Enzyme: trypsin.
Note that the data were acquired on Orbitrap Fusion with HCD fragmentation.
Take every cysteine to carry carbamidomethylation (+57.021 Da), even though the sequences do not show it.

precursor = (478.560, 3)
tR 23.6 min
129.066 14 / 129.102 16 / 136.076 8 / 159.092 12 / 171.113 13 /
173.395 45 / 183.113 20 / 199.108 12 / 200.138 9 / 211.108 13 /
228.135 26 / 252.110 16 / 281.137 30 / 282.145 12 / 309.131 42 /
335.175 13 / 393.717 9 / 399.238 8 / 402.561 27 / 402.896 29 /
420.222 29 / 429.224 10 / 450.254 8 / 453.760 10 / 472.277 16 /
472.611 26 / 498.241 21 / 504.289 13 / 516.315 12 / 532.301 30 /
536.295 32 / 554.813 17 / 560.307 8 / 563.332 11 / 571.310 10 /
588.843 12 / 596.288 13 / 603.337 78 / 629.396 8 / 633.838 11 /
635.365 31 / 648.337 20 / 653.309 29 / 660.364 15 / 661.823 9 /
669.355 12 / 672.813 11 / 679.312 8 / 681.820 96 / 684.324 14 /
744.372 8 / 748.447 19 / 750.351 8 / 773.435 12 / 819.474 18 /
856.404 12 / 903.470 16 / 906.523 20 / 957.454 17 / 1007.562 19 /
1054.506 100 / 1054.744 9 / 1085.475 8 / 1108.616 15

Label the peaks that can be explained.
335.175 -> y3; 498.241 -> y4; 684.324 -> y5; 856.404 -> y7; 957.454 -> y8; 1054.506 -> y9; 596.288 -> y10++; 653.309 -> y12++; 681.820 -> y13++; 129.066 -> b2; 679.312 -> b8; 750.351 -> b9; 129.102 -> y1-H2O; 672.813 -> y13-H2O++; 252.110 -> internal GGH; 309.131 -> internal GGGH; 136.076 -> immonium Y; 159.092 -> immonium W

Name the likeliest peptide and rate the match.
AGGGHPTTAWYGMK
Estimated confidence: secure

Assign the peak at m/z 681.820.
Ion y13++ is the peak at m/z 681.820: the last 13 residues (GGGHPTTAWYGMK), charge 2+.